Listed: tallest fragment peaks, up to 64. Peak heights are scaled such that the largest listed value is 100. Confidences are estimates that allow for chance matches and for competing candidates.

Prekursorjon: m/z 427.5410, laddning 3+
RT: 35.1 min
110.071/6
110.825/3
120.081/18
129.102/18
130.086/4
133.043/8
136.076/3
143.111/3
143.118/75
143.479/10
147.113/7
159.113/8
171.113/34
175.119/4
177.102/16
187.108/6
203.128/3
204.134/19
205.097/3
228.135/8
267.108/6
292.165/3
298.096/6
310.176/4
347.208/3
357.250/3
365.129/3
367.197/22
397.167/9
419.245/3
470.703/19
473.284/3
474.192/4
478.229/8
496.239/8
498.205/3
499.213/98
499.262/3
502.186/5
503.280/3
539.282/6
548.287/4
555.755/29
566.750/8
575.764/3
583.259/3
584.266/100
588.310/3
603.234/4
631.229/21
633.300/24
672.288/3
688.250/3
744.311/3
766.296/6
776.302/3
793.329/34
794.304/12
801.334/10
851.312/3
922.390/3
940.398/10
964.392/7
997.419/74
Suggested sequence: IGIGFC[Carbamidomethyl]HE[Carbamidomethyl]YK, leaning
Observed mass: 1279.601 Da
Matched peaks: y1 (147.113) | y2 (310.176) | y3 (496.239) | y4 (633.300) | y5 (793.329) | y5++ (397.167) | y6 (940.398) | y6++ (470.703) | y7 (997.419) | y7++ (499.213) | y8++ (555.755) | y9++ (584.266) | b2 (171.113) | y1-H2O (129.102) | y1-NH3 (130.086) | y2-H2O (292.165) | y3-H2O (478.229) | y5-NH3 (776.302) | y6-H2O (922.390) | a2 (143.118) | internal-GF-CO (177.102) | internal-GF (205.097) | internal-GIG (228.135) | internal-C[Carbamidomethyl]H (298.096) | internal-GFC[Carbamidomethyl] (365.129) | internal-GFC[Carbamidomethyl]H (502.186) | internal-FC[Carbamidomethyl]HE[Carbamidomethyl] (631.229) | Imm-H (110.071) | Imm-F (120.081) | Imm-C(cam) (133.043) | Imm-Y (136.076)

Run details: The sample under study is from Caenorhabditis elegans. The sample: treatment: BS3 cross-linking; dose: 0.5 mM BS3; extract: in-gel trypsin digest of cross-linked bands. Digestion enzyme: trypsin. Tandem mass spectra were obtained on Orbitrap Ascend.